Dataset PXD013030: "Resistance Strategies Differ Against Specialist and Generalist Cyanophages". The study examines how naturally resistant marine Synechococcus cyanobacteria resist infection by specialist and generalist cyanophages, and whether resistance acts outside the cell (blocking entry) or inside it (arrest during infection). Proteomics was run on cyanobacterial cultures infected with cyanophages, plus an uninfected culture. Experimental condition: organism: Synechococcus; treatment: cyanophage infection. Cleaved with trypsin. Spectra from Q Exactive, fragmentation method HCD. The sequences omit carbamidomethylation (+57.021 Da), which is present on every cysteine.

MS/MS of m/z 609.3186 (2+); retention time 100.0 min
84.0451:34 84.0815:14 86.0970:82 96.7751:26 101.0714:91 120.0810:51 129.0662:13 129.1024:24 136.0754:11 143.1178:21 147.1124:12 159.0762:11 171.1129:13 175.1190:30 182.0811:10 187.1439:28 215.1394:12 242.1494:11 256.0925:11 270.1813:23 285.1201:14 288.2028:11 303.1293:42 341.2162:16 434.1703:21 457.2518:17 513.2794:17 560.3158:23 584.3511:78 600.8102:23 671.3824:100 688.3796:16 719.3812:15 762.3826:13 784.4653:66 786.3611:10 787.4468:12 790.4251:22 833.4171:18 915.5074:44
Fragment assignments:
| m/z | ion |
|---|---|
| 175.1190 | y_1 +R |
| 584.3511 | y_5 |
| 671.3824 | y_6 +S |
| 784.4653 | y_7 +L |
| 915.5074 | y_8 +M |
| 303.1293 | b_3 +SSQ |
| 434.1703 | b_4 +M |
| 513.2794 | y_9-H2O^2+ |
| 285.1201 | b_3-H2O |
| 600.8102 | p-NH3^2+ |
| 84.0451 | Q-NH3 immonium |
| 86.0970 | L/I immonium |
| 101.0714 | Q immonium |
Potential peptides:
- SSQMLSPIAQR | confident, 99%
Modified residues: none
Monoisotopic mass: 1216.6234 Da
Precursor mass error: -0.6 ppm
Explained intensity: 58%
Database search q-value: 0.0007
Observed mass: 1216.623 Da